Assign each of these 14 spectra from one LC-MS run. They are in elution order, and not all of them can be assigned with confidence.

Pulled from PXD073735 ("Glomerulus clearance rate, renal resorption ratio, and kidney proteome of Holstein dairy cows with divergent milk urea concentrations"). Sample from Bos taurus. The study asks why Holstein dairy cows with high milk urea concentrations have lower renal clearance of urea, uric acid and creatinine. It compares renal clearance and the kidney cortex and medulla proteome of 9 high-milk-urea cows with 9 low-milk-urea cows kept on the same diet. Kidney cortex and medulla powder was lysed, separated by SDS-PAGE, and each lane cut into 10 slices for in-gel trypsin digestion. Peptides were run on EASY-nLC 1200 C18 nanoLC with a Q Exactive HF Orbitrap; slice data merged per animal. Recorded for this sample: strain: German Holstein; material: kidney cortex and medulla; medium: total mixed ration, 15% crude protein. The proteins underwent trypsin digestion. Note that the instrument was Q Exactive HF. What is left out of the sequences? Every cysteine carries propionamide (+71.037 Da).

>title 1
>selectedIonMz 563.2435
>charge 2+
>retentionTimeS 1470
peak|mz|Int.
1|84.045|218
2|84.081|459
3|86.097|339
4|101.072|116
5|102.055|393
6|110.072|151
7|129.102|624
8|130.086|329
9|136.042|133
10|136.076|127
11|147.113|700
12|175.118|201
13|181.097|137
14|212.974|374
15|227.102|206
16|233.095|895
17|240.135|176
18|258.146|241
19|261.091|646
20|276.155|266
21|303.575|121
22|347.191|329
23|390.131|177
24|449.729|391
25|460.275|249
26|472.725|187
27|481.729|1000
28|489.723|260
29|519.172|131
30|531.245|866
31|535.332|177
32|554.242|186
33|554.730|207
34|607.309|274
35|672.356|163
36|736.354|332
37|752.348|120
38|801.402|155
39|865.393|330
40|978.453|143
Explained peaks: 147.11 [y1 +K], 276.16 [y2 +E], 347.19 [y3 +A], 460.28 [y4 +L], 607.31 [y5 +M[Oxidation]], 736.35 [y6 +E], 865.39 [y7 +E], 481.73 [y8^2+ +P], 261.09 [b2 +M[Dioxidation]P], 390.13 [b3 +E], 519.17 [b4 +E], 129.10 [y1-18], 130.09 [y1-17], 258.15 [y2-18], 672.36 [y6-64], 801.40 [y7-64], 449.73 [y8-64^2+], 472.73 [y8-18^2+], 136.04 [a1], 233.10 [a2], 531.25 [precursor-64^2+], 554.24 [precursor-18^2+], 554.73 [precursor-17^2+], 227.10 [int PE], 84.05 [E-18 immonium], 84.08 [K-17 immonium], 86.10 [L/I immonium], 102.06 [E immonium]
Shortlist:
* M[Dioxidation]PEEM[Oxidation]LAEK - probable, 90%
Mods: dioxidation on M1 and oxidation on M5
Precursor neutral mass: 1124.472 Da
Order taken from the database: none

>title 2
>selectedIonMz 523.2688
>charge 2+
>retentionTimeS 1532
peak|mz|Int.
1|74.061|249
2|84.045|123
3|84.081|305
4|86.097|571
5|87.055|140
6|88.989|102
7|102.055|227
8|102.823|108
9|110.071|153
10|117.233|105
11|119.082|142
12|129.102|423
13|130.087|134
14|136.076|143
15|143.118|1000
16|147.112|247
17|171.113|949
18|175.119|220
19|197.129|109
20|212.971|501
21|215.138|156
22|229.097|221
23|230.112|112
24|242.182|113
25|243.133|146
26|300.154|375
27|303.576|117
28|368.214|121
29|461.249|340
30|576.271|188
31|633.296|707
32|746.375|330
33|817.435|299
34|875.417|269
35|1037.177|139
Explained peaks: 175.12 [y1 +R], 461.25 [y4 +GQT], 576.27 [y5 +N[Deamidated]], 633.30 [y6 +G], 746.38 [y7 +L], 875.42 [y8 +E], 171.11 [b2 +AV], 300.15 [b3 +E], 143.12 [a2], 215.14 [int EL-28], 230.11 [int QT], 243.13 [int EL], 74.06 [T immonium], 84.05 [E-18 immonium], 86.10 [L/I immonium], 102.06 [E immonium]
Shortlist:
* AVELGN[Deamidated]GQTR - secure, 98%
Mods: deamidation on N6
Precursor neutral mass: 1044.523 Da
Order taken from the database: A1-V2, G7-T9

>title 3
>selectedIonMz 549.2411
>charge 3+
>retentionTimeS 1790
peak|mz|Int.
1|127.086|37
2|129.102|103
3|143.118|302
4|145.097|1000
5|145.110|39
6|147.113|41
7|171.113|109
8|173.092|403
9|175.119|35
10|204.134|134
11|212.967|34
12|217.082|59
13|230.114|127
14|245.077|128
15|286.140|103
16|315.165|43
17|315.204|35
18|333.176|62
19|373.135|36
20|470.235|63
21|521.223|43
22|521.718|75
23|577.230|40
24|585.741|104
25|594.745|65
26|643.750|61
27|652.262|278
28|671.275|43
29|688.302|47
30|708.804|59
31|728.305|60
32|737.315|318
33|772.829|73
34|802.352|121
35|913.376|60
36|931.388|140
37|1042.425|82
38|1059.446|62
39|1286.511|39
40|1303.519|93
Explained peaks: 147.11 [y1 +K], 204.13 [y2 +G], 333.18 [y3 +E], 470.24 [y4 +H], 688.30 [y5 +W[Dioxidation]], 802.35 [y6 +N], 931.39 [y7 +E], 1059.45 [y8 +Q], 594.75 [y9^2+ +E], 1303.52 [y10 +D], 652.26 [y10^2+], 708.80 [y11^2+ +I], 737.32 [y12^2+ +G], 772.83 [y13^2+ +A], 173.09 [b2 +TA], 230.11 [b3 +G], 129.10 [y1-18], 315.17 [y3-18], 671.28 [y5-17], 913.38 [y7-18], 1042.43 [y8-17], 521.22 [y8-18^2+], 521.72 [y8-17^2+], 585.74 [y9-18^2+], 643.75 [y10-17^2+], 728.31 [y12-18^2+], 145.10 [a2], 143.12 [int GI-28], 171.11 [int GI], 217.08 [int DE-28], 245.08 [int DE], 286.14 [int GID], 373.14 [int DEQ]
Shortlist:
* TAGIDEQENW[Dioxidation]HEGK - probable, 90%
Mods: dioxidation on W10
Precursor neutral mass: 1644.701 Da
Order taken from the database: none

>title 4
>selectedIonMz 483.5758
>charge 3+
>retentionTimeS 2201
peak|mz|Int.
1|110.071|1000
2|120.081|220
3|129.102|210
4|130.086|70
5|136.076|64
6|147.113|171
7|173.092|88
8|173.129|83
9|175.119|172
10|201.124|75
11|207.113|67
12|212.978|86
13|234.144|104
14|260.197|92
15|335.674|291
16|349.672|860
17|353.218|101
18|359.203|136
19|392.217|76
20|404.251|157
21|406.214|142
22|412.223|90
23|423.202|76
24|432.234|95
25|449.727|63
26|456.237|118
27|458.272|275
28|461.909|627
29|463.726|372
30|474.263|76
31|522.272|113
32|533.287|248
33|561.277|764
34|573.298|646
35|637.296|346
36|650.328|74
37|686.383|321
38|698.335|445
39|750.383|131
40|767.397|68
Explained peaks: 175.12 [y1 +R], 423.20 [y3 +TM[Oxidation]], 522.27 [y4 +V], 637.30 [y5 +D], 750.38 [y6 +L], 432.23 [b3 +RQF], 561.28 [b4 +E], 698.34 [b5 +H], 349.67 [b5^2+], 406.21 [b6^2+ +L], 463.73 [b7^2+ +D], 359.20 [y3-64], 458.27 [y4-64], 573.30 [y5-64], 686.38 [y6-64], 461.91 [precursor-64^3+], 173.13 [int VT-28], 201.12 [int VT], 110.07 [H immonium], 120.08 [F immonium]
Shortlist:
* RQFEHLDVTM[Oxidation]R as its M+1 isotope - secure, 99%
Mods: oxidation on M10
Precursor neutral mass: 1447.706 Da (M+1 peak)
Order taken from the database: R1-F3, T9-M10

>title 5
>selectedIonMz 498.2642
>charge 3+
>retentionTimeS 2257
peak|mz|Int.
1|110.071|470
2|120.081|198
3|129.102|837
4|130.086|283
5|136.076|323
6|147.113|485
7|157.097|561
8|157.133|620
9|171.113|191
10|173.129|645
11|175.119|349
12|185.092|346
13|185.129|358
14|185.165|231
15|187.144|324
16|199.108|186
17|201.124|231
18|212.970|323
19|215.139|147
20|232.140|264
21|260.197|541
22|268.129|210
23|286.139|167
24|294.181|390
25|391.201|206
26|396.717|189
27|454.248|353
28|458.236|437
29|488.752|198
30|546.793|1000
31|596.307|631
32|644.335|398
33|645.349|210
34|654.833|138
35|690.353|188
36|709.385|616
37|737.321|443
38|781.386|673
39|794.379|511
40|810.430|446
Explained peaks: 175.12 [y1 +R], 232.14 [y2 +G], 458.24 [y4 +PE], 644.34 [y6 +SV], 391.20 [y7^2+ +H], 546.79 [y10^2+ +PTI], 654.83 [y12^2+ +TD], 690.35 [y13^2+ +A], 185.13 [b2 +IA], 157.13 [a2], 110.07 [H immonium]
Shortlist:
* IATDPTIHSVPEGR - secure, 99%
Mods: none
Precursor neutral mass: 1491.771 Da
Order taken from the database: T3-D4, P5-I7, S9-V10, P11-E12

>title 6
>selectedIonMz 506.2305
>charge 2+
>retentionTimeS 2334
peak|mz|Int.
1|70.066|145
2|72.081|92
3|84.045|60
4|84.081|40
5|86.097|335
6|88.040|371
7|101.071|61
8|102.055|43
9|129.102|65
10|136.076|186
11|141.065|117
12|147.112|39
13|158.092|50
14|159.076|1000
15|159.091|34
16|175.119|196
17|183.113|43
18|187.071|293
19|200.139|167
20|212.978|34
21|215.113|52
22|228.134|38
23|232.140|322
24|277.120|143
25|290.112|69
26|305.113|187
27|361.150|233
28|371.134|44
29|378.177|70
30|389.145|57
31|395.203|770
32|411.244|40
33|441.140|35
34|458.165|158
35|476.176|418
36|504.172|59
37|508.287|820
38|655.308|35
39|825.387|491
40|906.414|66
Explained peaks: 175.12 [y1 +R], 232.14 [y2 +G], 395.20 [y3 +Y], 508.29 [y4 +I], 825.39 [y7 +D[Dehydrated]GY], 187.07 [b2 +DA], 504.17 [b5 +D[Dehydrated]GY], 158.09 [y1-17], 215.11 [y2-17], 378.18 [y3-17], 88.04 [a1], 159.08 [a2], 476.18 [a5], 389.15 [int AD[Dehydrated]GY], 86.10 [L/I immonium], 136.08 [Y immonium]
Shortlist:
* DAD[Dehydrated]GYIYGR - probable, 85%
* something else - outside chance, 15%
Mods: dehydration on D3
Precursor neutral mass: 1010.446 Da
Order taken from the database: D1-A2, D3-Y5

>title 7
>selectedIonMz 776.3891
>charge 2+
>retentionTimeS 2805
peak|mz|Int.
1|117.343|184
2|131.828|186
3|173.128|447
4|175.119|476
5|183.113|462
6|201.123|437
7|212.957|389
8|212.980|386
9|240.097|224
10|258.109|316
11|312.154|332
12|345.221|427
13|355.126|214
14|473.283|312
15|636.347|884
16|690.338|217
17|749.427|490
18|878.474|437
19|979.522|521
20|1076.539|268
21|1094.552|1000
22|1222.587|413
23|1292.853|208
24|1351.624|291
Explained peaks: 175.12 [y1 +R], 345.22 [y3 +GI], 473.28 [y4 +Q], 636.35 [y5 +Y], 749.43 [y6 +I], 878.47 [y7 +E], 979.52 [y8 +T], 1094.55 [y9 +D], 1222.59 [y10 +Q], 1351.62 [y11 +E], 201.12 [b2 +VT], 1076.54 [y9-18], 183.11 [b2-18], 312.15 [b3-18], 173.13 [a2], 240.10 [int EQ-18], 258.11 [int EQ]
Shortlist:
* VTEQDTEIYQGIR - secure, 99%
Mods: none
Precursor neutral mass: 1550.764 Da
Cleavage: one end was not made by the enzyme
Order taken from the database: V1-T2, G11-I12

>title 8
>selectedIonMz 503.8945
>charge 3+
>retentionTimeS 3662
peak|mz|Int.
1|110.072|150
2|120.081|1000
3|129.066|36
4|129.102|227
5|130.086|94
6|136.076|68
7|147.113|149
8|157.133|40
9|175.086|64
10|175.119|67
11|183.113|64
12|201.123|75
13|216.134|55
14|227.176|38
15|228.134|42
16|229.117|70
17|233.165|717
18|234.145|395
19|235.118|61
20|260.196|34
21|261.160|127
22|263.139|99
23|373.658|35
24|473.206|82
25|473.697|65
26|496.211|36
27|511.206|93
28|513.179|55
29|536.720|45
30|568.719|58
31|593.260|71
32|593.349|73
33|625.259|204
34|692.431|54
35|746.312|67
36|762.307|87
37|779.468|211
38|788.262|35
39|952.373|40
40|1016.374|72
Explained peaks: 147.11 [y1 +K], 234.15 [y2 +S], 175.09 [y3^2+ +D], 746.31 [y6 +HEM], 373.66 [y6^2+], 511.21 [y8^2+ +GW[Dioxidation]], 568.72 [y9^2+ +D], 625.26 [y10^2+ +L], 261.16 [b2 +FI], 129.10 [y1-18], 130.09 [y1-17], 216.13 [y2-18], 233.17 [a2], 201.12 [int LD-28], 227.18 [int IL], 229.12 [int LD], 513.18 [int HEMD], 110.07 [H immonium], 120.08 [F immonium]
Shortlist:
* FILDGW[Dioxidation]HEMDSK - probable, 85%
* something else - outside chance, 15%
Mods: dioxidation on W6
Precursor neutral mass: 1508.662 Da
Order taken from the database: F1-I2, G5-W6, H7-M9

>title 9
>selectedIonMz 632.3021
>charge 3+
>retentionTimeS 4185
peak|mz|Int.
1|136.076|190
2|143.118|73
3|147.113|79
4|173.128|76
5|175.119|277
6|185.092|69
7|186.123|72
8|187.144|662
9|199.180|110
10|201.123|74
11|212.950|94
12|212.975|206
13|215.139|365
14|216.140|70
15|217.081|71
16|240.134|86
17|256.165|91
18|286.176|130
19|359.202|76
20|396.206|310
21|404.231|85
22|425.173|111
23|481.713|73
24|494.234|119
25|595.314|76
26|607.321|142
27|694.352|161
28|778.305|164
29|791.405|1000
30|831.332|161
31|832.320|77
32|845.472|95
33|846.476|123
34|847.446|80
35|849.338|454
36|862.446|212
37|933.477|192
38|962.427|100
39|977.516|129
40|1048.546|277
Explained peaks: 175.12 [y1 +R], 494.23 [y4 +GFD], 607.32 [y5 +L], 694.35 [y6 +S], 791.41 [y7 +P], 396.21 [y7^2+], 862.45 [y8 +A], 933.48 [y9 +A], 778.31 [b8], 849.34 [b9 +A], 962.43 [b10 +L], 831.33 [b9-18], 832.32 [b9-17], 173.13 [int SL-28], 185.09 [int PS], 201.12 [int SL], 240.13 [int AAP], 256.17 [int AAL]
Shortlist:
* N[Deamidated]SNTM[Oxidation]AAAALAAPSLGFDR - uncertain, 50%
* NSN[Deamidated]TM[Oxidation]AAAALAAPSLGFDR - uncertain, 40%
Positional isomers that this scan does not fully resolve.
Precursor neutral mass: 1893.884 Da

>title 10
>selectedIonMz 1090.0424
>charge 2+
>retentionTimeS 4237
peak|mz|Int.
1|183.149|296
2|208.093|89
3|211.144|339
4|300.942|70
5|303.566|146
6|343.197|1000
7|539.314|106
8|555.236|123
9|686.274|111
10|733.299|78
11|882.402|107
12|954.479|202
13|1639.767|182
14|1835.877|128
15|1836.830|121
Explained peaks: 343.20 [y4], 539.31 [y6 +PV], 954.48 [b9], 1639.77 [b15], 1835.88 [b17 +PV], 183.15 [int LP-28], 211.14 [int LP], 555.24 [int PAQEE]
Shortlist:
* EKESQAPALPAQEEMPVPLGG as its M+1 isotope - uncertain, 60%
* something else - uncertain, 40%
Precursor neutral mass: 2178.070 Da (M+1 peak)

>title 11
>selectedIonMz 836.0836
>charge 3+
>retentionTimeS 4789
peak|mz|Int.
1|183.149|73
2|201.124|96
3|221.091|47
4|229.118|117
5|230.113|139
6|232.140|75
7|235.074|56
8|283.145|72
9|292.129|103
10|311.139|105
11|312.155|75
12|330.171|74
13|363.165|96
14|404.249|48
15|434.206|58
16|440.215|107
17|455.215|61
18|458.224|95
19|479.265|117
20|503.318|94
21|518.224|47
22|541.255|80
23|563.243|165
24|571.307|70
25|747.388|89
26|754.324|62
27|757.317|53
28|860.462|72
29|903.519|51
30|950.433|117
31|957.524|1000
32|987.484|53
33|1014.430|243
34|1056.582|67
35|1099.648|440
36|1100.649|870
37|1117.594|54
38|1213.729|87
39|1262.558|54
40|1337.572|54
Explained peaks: 404.25 [y4], 503.32 [y5 +V], 747.39 [y7 +ED], 860.46 [y8 +I], 957.52 [y9 +P], 479.27 [y9^2+], 1056.58 [y10 +V], 221.09 [b2 +GY], 292.13 [b3 +A], 363.17 [b4 +A], 434.21 [b5 +A], 563.24 [b6 +E], 1337.57 [b14], 455.22 [int PIED]
Shortlist:
* GYAAAEPTAN[Deamidated]GVSM[Oxidation]LVPIEDVGSLK - probable, 85%
* something else - outside chance, 15%
Mods: deamidation on N10 and oxidation on M14
Precursor neutral mass: 2505.229 Da
Order taken from the database: G1-Y2, P7-M14, E19-D20, G22-K25

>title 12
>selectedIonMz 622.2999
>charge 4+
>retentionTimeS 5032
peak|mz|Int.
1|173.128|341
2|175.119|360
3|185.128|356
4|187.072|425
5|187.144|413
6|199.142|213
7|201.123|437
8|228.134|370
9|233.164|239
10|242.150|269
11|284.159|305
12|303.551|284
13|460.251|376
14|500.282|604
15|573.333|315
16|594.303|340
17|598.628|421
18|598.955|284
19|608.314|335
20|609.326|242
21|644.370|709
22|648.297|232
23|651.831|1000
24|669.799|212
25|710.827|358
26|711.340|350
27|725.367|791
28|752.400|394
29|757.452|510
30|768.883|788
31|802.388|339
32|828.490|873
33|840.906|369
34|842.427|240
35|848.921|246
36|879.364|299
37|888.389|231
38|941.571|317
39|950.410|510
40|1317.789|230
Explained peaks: 175.12 [y1 +R], 500.28 [y8^2+], 608.31 [y10^2+ +SE], 651.83 [y11^2+ +S], 725.37 [y12^2+ +F], 768.88 [y13^2+ +S], 842.43 [y14^2+ +F], 594.30 [y15^3+ +P], 187.07 [b2 +GE]
Shortlist:
* GESTTATGPFSFSSEPTLEDIRR as its M+1 isotope - probable, 90%
Mods: none
Precursor neutral mass: 2485.170 Da (M+1 peak)
Order taken from the database: G1-E2, S3-G8, S14-E15, P16-R22

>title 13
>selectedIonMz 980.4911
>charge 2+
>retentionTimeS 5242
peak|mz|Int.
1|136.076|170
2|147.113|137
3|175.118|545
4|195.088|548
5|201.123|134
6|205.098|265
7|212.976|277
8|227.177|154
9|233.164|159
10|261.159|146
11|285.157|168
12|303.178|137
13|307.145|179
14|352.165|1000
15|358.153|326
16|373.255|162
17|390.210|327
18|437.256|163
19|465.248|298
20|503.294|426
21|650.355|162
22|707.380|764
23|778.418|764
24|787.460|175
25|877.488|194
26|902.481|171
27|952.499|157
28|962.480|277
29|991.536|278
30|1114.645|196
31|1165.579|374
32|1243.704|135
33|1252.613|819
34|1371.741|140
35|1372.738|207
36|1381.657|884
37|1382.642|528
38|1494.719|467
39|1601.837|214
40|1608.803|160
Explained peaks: 175.12 [y1 +R], 303.18 [y2 +Q], 390.21 [y3 +S], 503.29 [y4 +L], 650.36 [y5 +F], 778.42 [y7 +AG], 877.49 [y8 +V], 991.54 [y9 +N], 1165.58 [y10 +C], 1381.66 [y12 +ES], 1494.72 [y13 +L], 205.10 [b2 +GF], 352.17 [b3 +F], 465.25 [b4 +L], 707.38 [b6 +LE], 1252.61 [b11], 437.26 [a4], 201.12 [int LS], 227.18 [int LL], 233.16 [int FL-28], 261.16 [int FL], 285.16 [int NVA]
Shortlist:
* GFFLLESCNVAGFLSQR as its M+1 isotope - secure, 99%
Mods: only the fixed ones
Precursor neutral mass: 1958.968 Da (M+1 peak)
Order taken from the database: G1-F2

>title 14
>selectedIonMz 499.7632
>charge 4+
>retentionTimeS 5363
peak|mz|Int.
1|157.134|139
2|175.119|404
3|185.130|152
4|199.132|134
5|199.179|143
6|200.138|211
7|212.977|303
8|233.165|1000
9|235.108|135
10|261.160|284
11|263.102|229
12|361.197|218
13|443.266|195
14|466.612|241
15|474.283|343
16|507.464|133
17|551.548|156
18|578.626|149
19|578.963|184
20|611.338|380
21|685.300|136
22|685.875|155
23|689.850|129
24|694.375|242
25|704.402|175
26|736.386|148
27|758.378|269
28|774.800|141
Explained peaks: 175.12 [y1 +R], 361.20 [y2 +W], 474.28 [y3 +L], 611.34 [y4 +H], 758.38 [y5 +M[Oxidation]], 685.88 [y10^2+], 736.39 [y11^2+ +T], 578.63 [y13^3+ +FD], 261.16 [b2 +FL], 694.38 [y5-64], 233.17 [a2], 235.11 [int FD-28], 263.10 [int FD], 578.96 [y13^3+ M+1]
Shortlist:
* FLFDTKEELLM[Oxidation]HLWR as its M+2 isotope - secure, 99%
Mods: oxidation on M11
Precursor neutral mass: 1995.024 Da (M+2 peak)
Order taken from the database: F1-L2, F3-D4, K6-L10